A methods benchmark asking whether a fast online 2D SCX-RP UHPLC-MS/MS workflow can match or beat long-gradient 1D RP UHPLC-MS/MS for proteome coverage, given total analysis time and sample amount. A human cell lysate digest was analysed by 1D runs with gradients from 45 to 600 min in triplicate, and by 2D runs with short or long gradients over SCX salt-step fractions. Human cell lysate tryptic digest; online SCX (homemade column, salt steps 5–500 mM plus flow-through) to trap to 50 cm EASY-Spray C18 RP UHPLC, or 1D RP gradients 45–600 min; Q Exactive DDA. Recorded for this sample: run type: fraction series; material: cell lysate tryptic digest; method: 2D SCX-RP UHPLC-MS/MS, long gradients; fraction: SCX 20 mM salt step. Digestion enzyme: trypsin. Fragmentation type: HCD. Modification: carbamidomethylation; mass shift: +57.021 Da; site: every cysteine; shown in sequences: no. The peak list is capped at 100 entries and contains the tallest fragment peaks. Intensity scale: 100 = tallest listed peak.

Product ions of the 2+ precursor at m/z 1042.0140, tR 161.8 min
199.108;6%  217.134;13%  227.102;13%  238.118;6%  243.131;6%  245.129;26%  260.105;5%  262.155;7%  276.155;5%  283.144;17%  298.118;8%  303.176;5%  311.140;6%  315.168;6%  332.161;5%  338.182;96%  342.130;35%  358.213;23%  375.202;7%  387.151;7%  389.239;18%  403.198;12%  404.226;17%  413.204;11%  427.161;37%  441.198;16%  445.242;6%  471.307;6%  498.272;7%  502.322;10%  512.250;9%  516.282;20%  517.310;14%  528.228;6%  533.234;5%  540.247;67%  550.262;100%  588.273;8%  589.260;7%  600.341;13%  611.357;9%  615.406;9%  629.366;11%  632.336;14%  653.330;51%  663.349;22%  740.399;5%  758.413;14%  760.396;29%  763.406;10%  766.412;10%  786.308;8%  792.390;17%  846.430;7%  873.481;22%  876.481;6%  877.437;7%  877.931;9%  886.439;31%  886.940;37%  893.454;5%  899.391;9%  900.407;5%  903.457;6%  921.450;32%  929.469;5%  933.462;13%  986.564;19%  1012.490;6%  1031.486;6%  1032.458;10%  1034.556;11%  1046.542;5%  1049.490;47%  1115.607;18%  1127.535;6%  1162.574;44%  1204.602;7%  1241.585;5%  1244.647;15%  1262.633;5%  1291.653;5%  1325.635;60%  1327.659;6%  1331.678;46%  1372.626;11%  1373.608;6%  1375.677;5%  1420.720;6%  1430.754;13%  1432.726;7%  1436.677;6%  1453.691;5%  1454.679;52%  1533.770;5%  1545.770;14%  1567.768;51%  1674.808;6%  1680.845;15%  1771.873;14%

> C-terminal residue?
R = arginine.

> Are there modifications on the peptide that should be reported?
Yes, it bears deamidation on Q7.

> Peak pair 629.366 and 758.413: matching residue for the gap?
Peak-to-peak difference 129.047; matches glutamine (Q) with deamidation, residue mass 129.043.

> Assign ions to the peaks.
{"338.182": "y2 +YR", "550.262": "y4 +PD", "663.349": "y5 +I", "792.390": "y6 +E", "1049.490": "y8 +QE", "1162.574": "y9 +I", "1325.635": "y10 +Y", "1454.679": "y11 +Q(+0.98)", "1567.768": "y12 +L", "1680.845": "y13 +L", "403.198": "b4", "516.282": "b5 +L", "629.366": "b6 +L", "758.413": "b7 +Q(+0.98)", "1034.556": "b9 +YI", "1291.653": "b11 +QE", "533.234": "y4-NH3", "1031.486": "y8-H2O", "1032.458": "y8-NH3", "1436.677": "y11-H2O", "238.118": "b3-H2O", "498.272": "b5-H2O", "611.357": "b6-H2O", "740.399": "b7-H2O", "903.457": "b8-H2O", "375.202": "a4", "217.134": "int. PF-CO", "245.129": "int. PF", "332.161": "int. SPF", "358.213": "int. PFL", "387.151": "int. QEE", "445.242": "int. SPFL", "600.341": "int. PFLLQ(+0.98)", "763.406": "int. PFLLQ(+0.98)Y"}

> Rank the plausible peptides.
ASPFLLQ(+0.98)YIQEEIPDYR
ID confidence: probable, 90%
Next best: none

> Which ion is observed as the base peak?
What appears at m/z 550.262 is y4, namely the last 4 residues (PDYR), charge 1+.